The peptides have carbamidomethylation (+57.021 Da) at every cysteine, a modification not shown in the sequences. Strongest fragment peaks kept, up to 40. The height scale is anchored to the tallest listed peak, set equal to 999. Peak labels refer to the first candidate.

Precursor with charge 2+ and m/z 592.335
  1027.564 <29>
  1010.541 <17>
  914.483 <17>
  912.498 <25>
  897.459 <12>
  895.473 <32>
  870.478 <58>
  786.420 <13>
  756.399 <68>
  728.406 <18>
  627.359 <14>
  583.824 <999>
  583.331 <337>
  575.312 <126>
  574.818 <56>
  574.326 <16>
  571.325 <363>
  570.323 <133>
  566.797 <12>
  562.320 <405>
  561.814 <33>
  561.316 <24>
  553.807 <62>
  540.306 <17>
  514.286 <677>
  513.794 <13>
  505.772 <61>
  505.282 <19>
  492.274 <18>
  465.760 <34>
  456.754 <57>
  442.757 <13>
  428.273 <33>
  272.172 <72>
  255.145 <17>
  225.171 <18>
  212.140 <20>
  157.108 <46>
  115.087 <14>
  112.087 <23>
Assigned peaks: 583.82 [precursor-NH3++] | 514.29 [y9++] | 583.33 [precursor-H2O++] | 272.17 [y2+] | 756.40 [b7+] | 505.77 [y9-NH3++] | 456.75 [b8++] | 157.11 [y1-H2O+] | 428.27 [y3+] | 895.47 [b8-NH3+] | 1027.56 [y9+] | 912.50 [b8+] | 112.09 [R-NH3 immonium] | 505.28 [b9++] | 728.41 [a7+] | 255.15 [y2-NH3+] | 914.48 [y8+] | 1010.54 [y9-NH3+] | 627.36 [b6+] | 786.42 [y7+] | 897.46 [y8-NH3+]
Peptide call: RIQGTAERPR
Certainty: 99%
Not ruled out: none
PTMs: none; Intensity explained: 64%; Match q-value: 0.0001; Species: Dehalobacter restrictus

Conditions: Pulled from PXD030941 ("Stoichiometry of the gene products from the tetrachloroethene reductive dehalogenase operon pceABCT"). The analysed material came from Dehalobacter restrictus. enzyme=trypsin. How were the spectra acquired? On Orbitrap Exploris 480, using HCD.